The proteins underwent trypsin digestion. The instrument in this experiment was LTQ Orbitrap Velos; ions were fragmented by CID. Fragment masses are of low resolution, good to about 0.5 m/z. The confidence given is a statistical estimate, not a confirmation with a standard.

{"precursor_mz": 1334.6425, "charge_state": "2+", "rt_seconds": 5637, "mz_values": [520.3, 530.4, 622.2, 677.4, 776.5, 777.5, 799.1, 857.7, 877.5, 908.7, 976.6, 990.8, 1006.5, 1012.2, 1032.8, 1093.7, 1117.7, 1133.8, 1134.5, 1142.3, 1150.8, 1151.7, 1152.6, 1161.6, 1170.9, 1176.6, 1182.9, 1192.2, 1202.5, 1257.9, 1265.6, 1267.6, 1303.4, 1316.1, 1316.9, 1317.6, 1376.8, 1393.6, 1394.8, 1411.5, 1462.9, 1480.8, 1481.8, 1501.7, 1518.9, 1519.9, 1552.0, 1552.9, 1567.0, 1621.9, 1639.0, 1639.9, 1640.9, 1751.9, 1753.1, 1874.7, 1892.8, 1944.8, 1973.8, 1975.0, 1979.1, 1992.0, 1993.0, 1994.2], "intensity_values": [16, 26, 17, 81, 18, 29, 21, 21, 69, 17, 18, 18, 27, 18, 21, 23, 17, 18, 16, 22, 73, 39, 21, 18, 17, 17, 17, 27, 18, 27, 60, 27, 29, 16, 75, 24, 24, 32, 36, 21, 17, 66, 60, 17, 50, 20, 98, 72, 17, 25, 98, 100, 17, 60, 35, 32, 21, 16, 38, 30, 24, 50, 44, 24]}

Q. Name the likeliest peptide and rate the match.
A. {"GLDVGTM(+15.99)NILSASQDGSETVFVQQR": 0.99}

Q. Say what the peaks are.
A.
530.4 → y4
677.4 → y5
776.5 → y6
877.5 → y7
1006.5 → y8
1093.7 → y9
1117.7 → b11
1150.8 → y10
1151.7 → y10 isotope
1192.2 → y22++
1265.6 → y11
1393.6 → y12
1480.8 → y13
1481.8 → y13 isotope
1501.7 → b15-NH3
1518.9 → b15
1519.9 → b15 isotope
1552.0 → y14
1552.9 → y14 isotope
1639.0 → y15
1639.9 → y15 isotope
1751.9 → y16
1753.1 → y16 isotope
1892.8 → b19
1979.1 → y18
1992.0 → b20
1993.0 → b20 isotope